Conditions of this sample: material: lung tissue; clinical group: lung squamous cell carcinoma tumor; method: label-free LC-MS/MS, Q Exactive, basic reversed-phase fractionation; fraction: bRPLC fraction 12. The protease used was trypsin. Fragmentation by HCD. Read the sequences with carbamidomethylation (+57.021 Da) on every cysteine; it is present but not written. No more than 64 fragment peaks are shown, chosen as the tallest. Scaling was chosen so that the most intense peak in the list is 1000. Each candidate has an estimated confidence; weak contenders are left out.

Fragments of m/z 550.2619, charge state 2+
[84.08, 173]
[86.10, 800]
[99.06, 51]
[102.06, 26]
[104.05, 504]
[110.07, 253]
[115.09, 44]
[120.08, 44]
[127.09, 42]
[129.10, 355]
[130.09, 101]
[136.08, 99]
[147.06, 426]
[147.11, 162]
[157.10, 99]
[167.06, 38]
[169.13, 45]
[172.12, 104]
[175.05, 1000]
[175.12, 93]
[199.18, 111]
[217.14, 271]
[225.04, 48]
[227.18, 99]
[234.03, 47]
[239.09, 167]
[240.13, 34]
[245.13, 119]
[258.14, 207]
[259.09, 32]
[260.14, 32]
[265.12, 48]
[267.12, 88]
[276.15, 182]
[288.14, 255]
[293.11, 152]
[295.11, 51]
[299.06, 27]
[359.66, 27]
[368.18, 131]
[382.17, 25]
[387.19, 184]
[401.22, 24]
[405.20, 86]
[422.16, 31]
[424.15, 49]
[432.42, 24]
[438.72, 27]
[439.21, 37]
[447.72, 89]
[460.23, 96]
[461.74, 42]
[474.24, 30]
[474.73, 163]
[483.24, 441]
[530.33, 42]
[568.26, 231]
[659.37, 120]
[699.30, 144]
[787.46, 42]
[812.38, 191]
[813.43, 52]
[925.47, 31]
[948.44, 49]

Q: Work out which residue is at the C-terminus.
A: K = lysine.

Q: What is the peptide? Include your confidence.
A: [Carbamyl]-MILMYEEK [99%]

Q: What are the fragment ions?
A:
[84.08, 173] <imm. K-NH3>
[86.10, 800] <imm. L/I>
[99.06, 51] <?>
[102.06, 26] <imm. E>
[104.05, 504] <imm. M>
[110.07, 253] <?>
[115.09, 44] <?>
[120.08, 44] <?>
[127.09, 42] <?>
[129.10, 355] <y1-H2O>
[130.09, 101] <y1-NH3>
[136.08, 99] <imm. Y>
[147.06, 426] <a1>
[147.11, 162] <y1>
[157.10, 99] <?>
[167.06, 38] <?>
[169.13, 45] <?>
[172.12, 104] <?>
[175.05, 1000] <b1>
[175.12, 93] <?>
[199.18, 111] <int IL-CO>
[217.14, 271] <int LM-CO>
[225.04, 48] <?>
[227.18, 99] <int IL>
[234.03, 47] <?>
[239.09, 167] <?>
[240.13, 34] <?>
[245.13, 119] <int LM>
[258.14, 207] <y2-H2O>
[259.09, 32] <int EE>
[260.14, 32] <a2>
[265.12, 48] <int YE-CO>
[267.12, 88] <int MY-CO>
[276.15, 182] <y2>
[288.14, 255] <b2>
[293.11, 152] <int YE>
[295.11, 51] <int MY>
[299.06, 27] <?>
[359.66, 27] <?>
[368.18, 131] <?>
[382.17, 25] <?>
[387.19, 184] <y3-H2O>
[401.22, 24] <b3>
[405.20, 86] <y3>
[422.16, 31] <int YEE>
[424.15, 49] <int MYE>
[432.42, 24] <?>
[438.72, 27] <?>
[439.21, 37] <?>
[447.72, 89] <?>
[460.23, 96] <?>
[461.74, 42] <?>
[474.24, 30] <?>
[474.73, 163] <?>
[483.24, 441] <?>
[530.33, 42] <?>
[568.26, 231] <y4>
[659.37, 120] <?>
[699.30, 144] <y5>
[787.46, 42] <?>
[812.38, 191] <y6>
[813.43, 52] <?>
[925.47, 31] <y7>
[948.44, 49] <?>